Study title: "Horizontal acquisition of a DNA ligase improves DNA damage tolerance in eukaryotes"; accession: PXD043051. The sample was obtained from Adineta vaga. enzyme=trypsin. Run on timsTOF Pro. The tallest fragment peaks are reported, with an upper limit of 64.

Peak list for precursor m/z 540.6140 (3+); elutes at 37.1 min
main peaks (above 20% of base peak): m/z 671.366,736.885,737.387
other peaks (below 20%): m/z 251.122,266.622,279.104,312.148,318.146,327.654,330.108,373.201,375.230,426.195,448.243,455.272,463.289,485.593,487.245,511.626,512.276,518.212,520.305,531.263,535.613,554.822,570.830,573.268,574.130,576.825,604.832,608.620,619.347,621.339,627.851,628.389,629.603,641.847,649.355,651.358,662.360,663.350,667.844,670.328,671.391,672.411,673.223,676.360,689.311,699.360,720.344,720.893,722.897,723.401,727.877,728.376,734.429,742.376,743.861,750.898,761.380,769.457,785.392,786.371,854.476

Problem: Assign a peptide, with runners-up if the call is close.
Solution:
1. FMSNTNRPPLSLSR	very strong

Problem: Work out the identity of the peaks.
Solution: 671.366 -> y12^2 | 737.387 -> y13^2 isotope | 736.885 -> y13^2 | 627.851 -> y11^2 | 769.457 -> y7 | 251.122 -> a2 | 662.360 -> y12-H2O^2 | 728.376 -> y13-NH3^2 | 570.830 -> y10^2 | 520.305 -> y9^2 | 672.411 -> y6 | 426.195 -> b7^2 | 727.877 -> y13-H2O^2 | 375.230 -> y3 | 463.289 -> y8^2